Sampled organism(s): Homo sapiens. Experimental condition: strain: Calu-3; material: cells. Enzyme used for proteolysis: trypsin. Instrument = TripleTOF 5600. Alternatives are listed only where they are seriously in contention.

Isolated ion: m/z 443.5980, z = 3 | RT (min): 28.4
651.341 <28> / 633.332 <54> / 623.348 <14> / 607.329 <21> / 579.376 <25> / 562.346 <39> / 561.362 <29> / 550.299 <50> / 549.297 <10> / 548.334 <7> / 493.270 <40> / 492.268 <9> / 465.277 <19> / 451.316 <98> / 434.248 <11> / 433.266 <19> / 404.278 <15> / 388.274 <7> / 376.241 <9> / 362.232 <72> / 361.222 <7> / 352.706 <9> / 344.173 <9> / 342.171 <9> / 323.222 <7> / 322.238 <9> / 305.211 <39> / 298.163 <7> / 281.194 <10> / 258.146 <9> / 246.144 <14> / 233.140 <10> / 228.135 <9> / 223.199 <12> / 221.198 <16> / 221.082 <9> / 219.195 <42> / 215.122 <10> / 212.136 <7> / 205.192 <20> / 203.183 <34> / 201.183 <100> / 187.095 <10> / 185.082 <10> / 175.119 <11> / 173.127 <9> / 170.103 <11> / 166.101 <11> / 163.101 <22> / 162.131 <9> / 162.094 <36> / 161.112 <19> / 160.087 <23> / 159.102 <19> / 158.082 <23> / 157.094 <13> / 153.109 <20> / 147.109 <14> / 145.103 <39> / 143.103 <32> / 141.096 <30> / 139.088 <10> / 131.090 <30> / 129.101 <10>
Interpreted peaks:
y1 +K[iTRAQ8plex]	451.316
y2 +Q	579.376
b1 +[iTRAQ8plex]-G	362.232
b2 +M	493.270
b3 +G	550.299
b4 +T	651.341
y2-H2O	561.362
y2-NH3	562.346
b4-H2O	633.332
a2	465.277
a4	623.348
GTV internal	258.146
cleaved tag	305.211
Putative peptide: [iTRAQ8plex]-GMGTVQK[iTRAQ8plex] (prob. 99%)
PTMs: an iTRAQ 8-plex tag on the N-terminus and an iTRAQ 8-plex tag on K7; Calculated mass: 1327.7743 Da; Bonds covered: 6 of 6; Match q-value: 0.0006; Protein: Large ribosomal subunit protein eL21 (RPL21, P46778); Protein positions: 44-50; Protein's organism: Homo sapiens; Neutral mass: 1327.772 Da; Stretches of unproven order: none